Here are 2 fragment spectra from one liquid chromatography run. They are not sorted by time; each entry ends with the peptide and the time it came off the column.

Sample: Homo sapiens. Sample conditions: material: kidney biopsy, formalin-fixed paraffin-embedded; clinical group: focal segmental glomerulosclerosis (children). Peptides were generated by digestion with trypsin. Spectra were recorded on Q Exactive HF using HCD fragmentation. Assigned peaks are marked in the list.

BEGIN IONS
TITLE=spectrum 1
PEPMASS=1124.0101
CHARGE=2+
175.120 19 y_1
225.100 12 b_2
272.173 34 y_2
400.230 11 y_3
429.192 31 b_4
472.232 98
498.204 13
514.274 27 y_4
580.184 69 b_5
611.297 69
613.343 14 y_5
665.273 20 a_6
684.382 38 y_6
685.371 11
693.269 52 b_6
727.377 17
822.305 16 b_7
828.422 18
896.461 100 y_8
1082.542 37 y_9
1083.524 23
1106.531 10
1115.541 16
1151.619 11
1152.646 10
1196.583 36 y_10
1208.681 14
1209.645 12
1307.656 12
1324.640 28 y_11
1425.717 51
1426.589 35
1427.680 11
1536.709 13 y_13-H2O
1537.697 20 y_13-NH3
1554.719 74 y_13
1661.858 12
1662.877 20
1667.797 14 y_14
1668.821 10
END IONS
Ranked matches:
  HSGFC(triox)LETQNWPDAVNQPR (90%)
Retention time: 40.8 min

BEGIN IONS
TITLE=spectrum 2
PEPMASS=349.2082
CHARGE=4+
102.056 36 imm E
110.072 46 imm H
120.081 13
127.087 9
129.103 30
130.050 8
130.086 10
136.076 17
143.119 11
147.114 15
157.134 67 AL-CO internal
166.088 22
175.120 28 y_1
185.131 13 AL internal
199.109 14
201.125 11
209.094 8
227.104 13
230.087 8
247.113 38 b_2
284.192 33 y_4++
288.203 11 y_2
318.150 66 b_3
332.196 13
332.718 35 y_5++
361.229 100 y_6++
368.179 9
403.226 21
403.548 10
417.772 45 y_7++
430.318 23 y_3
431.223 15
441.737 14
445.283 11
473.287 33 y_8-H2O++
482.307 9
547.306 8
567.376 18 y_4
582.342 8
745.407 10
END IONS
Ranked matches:
  VM(ox)ALELGPHK(me)IR (90%)
Retention time: 19.0 min